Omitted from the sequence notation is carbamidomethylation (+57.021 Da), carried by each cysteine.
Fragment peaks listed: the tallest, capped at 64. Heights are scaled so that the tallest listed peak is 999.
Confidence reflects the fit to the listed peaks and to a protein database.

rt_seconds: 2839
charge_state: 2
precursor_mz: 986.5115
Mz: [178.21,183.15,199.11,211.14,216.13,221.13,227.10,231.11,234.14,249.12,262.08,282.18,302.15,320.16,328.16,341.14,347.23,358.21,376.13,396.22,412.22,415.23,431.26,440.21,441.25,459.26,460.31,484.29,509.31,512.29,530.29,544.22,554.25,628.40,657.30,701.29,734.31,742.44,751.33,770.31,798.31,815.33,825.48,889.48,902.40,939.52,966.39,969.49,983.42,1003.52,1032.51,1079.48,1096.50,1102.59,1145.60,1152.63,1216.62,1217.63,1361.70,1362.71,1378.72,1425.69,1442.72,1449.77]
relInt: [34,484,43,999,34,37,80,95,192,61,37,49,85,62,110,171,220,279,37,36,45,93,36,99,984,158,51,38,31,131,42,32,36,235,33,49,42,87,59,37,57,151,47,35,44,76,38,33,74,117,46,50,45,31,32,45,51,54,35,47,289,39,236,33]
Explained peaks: 234.14: y2+ +SK | 347.23: y3+ +L | 460.31: y4+ +I | 628.40: y6+ +PA | 742.44: y7+ +N | 889.48: y8+ +M[+15.9949] | 1003.52: y9+ +N | 1102.59: y10+ +V | 1216.62: y11+ +N | 1442.72: y13+ +PE | 211.14: b2+ +[+26.0157]-LA | 358.21: b3+ +F | 459.26: b4+ +T | 530.29: b5+ +A | 216.13: y2-H2O+ | 825.48: y8-CH4SO+ | 939.52: y9-CH4SO+ | 1152.63: y11-CH4SO+ | 1378.72: y13-CH4SO+ | 1425.69: y13-NH3+ | 1449.77: y14-CH4SO+ | 441.25: b4-H2O+ | 512.29: b5-H2O+ | 183.15: a2+ | 431.26: a4+ | 199.11: internal PE-CO | 221.13: internal FT-CO | 227.10: internal PE | 231.11: internal FT-H2O | 249.12: internal FT | 262.08: internal NM[+15.9949] | 282.18: internal PAI | 302.15: internal AFT-H2O | 320.16: internal AFT | 341.14: internal PEN | 376.13: internal NM[+15.9949]N | 396.22: internal NPAI | 440.21: internal PENV | 554.25: internal PENVN | 701.29: internal PENVNM[+15.9949] | 1217.63: y11+ isotope
Hits:
#1 [+26.0157]-LAFTAPENVNM[+15.9949]NPAILSK	0.90
PTMs: an acetaldehyde adduct on the N-terminus and oxidation on M11; Error: -2.6 ppm; Bond coverage: 13 of 17; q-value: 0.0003; Protein match: beta-N-acetylhexosaminidase (Fjoh_4819, A5FAE4); Residues: 597-614; Measured neutral mass: 1971.008 Da; Stretches of unproven order: L1-A2, P6-E7, P13-A14, S17-K18

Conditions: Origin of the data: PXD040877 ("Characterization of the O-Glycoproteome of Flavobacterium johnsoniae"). The sample is from Flavobacterium johnsoniae UW101. Recorded for this sample: strain: UW101; extract: SDS-PAGE gel bands, trypsin digest. Enzymatic digestion was performed using trypsin. Spectrometer: Orbitrap Fusion Lumos.